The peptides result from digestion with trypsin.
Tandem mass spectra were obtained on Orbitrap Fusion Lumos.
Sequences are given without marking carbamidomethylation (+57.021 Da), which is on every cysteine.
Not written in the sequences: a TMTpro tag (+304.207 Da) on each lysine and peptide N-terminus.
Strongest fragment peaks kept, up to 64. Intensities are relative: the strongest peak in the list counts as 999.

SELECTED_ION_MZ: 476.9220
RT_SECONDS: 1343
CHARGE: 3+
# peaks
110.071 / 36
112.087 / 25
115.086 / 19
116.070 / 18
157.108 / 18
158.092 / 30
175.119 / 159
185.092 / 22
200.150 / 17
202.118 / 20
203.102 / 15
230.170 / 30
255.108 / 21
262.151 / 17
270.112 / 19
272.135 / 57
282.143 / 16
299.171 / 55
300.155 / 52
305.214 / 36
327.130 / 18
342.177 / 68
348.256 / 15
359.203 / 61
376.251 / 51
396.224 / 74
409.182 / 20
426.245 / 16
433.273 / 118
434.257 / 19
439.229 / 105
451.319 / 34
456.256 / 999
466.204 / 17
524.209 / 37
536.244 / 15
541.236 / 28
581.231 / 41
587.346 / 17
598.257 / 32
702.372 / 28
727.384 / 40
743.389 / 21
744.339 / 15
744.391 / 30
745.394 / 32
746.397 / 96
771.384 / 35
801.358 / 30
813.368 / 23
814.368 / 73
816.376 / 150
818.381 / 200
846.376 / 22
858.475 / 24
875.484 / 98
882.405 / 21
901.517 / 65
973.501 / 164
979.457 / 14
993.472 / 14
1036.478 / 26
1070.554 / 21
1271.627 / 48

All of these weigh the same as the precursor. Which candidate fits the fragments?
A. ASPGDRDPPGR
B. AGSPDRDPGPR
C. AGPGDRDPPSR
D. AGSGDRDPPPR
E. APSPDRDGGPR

Best fit: C
Matched b and y ion counts: 3 for A, 4 for B, 12 for C, 3 for D and 2 for E.

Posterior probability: 99%
Peak labels:
R-NH3 immonium: 112.087
y1-H2O: 157.108
y1-NH3: 158.092
y1: 175.119
internal PS: 185.092
y2: 262.151
internal DR: 272.135
internal PPS: 282.143
intact tag: 305.214
internal GPGD: 327.130
y3-NH3: 342.177
a1: 348.256
y3: 359.203
b1: 376.251
b2: 433.273
y4-NH3: 439.229
y4: 456.256
internal PGDRD: 541.236
b4: 587.346
b5: 702.372
y6: 727.384
b6: 858.475
y8-NH3: 882.405
b7: 973.501
y9-NH3: 979.457
y10-NH3: 1036.478
b8: 1070.554